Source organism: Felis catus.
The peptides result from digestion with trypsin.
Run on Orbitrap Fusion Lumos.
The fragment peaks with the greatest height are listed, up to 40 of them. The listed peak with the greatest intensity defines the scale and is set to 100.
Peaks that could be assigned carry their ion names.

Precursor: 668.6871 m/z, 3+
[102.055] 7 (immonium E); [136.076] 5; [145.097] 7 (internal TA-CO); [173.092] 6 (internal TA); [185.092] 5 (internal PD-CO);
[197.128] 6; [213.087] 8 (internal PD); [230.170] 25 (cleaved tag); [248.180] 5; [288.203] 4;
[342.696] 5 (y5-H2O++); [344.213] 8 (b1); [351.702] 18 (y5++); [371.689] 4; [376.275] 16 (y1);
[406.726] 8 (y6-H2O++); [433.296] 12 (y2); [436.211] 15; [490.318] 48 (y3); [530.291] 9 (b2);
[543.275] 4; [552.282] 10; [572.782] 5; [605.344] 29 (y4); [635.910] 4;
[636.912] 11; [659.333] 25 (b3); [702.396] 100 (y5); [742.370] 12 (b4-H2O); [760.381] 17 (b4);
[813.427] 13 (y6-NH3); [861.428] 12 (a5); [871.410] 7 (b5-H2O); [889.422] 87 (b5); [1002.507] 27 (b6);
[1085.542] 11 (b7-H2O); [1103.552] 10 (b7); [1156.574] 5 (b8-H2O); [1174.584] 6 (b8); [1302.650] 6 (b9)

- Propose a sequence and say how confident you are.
  [TMT6plex]-NWETEITAQPDGGK[TMT6plex]
Certainty: 0.99

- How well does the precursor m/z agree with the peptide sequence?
  Error in ppm: +1.4 (calculated m/z 668.6861).

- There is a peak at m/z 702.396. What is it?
  mz=702.396; ion=y5; description=the last 5 residues (PDGGK), charge 1+

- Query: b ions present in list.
  b1, b2, b3, b4, b5, b6, b7, b8 and b9.